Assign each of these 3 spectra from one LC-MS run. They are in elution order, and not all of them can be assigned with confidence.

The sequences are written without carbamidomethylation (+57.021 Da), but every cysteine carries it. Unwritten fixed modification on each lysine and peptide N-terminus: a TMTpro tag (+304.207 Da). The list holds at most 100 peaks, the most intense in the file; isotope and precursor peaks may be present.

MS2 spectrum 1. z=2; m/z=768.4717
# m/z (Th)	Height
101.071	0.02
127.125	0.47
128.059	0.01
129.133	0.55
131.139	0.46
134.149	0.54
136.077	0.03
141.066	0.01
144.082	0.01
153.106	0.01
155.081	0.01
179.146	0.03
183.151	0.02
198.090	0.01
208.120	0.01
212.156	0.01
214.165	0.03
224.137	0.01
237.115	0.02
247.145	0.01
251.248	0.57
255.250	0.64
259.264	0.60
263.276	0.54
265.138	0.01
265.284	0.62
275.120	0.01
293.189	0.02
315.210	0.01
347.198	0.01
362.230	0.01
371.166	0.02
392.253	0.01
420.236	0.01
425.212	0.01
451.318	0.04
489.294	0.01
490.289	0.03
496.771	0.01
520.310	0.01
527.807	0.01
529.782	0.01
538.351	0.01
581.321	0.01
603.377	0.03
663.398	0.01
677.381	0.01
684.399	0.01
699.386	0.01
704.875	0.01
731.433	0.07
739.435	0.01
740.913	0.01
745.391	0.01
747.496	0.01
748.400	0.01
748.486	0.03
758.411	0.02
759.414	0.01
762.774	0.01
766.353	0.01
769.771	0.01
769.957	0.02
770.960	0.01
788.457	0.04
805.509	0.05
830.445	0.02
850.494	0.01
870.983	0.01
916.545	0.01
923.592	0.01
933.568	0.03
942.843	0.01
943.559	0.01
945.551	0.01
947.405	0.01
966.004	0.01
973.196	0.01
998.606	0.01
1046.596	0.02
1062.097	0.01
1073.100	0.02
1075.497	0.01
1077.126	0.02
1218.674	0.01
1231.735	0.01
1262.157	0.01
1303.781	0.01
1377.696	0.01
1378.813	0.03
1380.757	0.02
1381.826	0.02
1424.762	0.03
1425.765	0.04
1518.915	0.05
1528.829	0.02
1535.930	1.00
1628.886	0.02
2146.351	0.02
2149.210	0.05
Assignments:
y1: 451.318
y2: 538.351
y4: 748.486
y5: 805.509
y6: 933.568
b2: 490.289
b3: 603.377
b4: 731.433
b5: 788.457
y6-NH3: 916.545
prec: 1535.930
immonium Q: 101.071
reporter: 127.125
reporter: 129.133
reporter: 131.139
reporter: 134.149
Matches:
* GQLQGPISK | 90%

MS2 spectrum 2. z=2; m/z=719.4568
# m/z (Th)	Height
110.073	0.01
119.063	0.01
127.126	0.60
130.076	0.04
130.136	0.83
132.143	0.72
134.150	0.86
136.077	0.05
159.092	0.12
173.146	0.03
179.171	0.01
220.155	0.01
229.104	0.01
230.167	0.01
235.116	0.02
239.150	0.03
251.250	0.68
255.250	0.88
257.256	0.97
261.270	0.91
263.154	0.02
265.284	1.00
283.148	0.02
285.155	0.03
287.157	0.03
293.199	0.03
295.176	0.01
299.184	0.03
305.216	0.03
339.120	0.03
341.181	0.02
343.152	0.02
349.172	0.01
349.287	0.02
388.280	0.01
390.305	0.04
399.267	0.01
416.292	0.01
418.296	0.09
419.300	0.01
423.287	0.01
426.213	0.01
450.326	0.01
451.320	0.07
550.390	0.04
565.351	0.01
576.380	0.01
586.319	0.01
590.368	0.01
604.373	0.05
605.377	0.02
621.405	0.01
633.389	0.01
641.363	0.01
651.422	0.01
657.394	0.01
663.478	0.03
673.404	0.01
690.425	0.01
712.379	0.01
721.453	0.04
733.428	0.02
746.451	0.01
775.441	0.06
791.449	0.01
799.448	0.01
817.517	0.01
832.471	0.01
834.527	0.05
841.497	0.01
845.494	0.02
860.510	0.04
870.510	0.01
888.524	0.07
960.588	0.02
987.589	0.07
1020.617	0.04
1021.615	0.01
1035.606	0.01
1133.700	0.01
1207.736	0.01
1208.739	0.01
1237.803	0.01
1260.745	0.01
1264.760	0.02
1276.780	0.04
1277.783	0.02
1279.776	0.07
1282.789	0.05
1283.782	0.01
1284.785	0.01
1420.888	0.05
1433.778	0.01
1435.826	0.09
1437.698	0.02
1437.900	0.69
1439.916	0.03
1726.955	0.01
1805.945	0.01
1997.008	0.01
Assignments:
y1: 451.320
y2: 550.390
y3: 663.478
y5: 834.527
y6: 1020.617
b1: 418.296
b2: 604.373
b4: 775.441
b5: 888.524
b6: 987.589
y5-NH3: 817.517
b5-H2O: 870.510
a1: 390.305
a2: 576.380
a3: 690.425
prec: 1437.900
immonium W: 159.092
tag ion: 305.216
reporter: 127.126
reporter: 130.136
reporter: 132.143
reporter: 134.150
b1 13C: 419.300
b2 13C: 605.377
y6 13C: 1021.615
Matches:
* LWNGLVK | 90%

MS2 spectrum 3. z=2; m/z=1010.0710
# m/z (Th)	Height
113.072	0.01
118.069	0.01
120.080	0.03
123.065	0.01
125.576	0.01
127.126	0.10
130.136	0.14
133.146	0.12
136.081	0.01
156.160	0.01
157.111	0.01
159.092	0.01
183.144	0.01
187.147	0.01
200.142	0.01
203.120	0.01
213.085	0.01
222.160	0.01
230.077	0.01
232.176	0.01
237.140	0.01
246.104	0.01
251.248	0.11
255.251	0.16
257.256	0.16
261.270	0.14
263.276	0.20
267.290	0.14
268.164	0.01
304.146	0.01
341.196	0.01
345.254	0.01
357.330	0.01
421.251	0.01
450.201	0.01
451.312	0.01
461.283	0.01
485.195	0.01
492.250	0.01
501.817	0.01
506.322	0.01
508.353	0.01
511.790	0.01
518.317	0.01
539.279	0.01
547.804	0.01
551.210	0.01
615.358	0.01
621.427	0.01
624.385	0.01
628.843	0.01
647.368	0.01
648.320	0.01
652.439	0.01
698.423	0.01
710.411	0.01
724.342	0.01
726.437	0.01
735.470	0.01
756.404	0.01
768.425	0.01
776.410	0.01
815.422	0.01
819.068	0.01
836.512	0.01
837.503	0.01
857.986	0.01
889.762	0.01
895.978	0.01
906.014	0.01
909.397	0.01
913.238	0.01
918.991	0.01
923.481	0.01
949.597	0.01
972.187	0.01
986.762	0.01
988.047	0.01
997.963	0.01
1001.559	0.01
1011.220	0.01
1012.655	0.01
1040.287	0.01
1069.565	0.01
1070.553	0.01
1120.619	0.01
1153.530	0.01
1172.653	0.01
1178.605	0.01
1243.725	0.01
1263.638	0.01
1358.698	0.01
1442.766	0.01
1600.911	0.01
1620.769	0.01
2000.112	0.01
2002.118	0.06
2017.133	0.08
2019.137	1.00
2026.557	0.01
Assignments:
y1: 451.312
y3: 621.427
y4: 735.470
y5: 836.512
y6: 949.597
y8: 1243.725
b3: 647.368
b4: 776.410
b5: 923.481
b6: 1070.553
prec-NH3 2+: 1001.559
prec: 2019.137
immonium F: 120.080
reporter: 127.126
reporter: 130.136
reporter: 133.146
Matches:
* DNLEFFLTNLGK | 60%
* none of these | 40%

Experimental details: Sample species: Cricetulus griseus. Digest: trypsin. What were the spectra measured on? timsTOF Pro.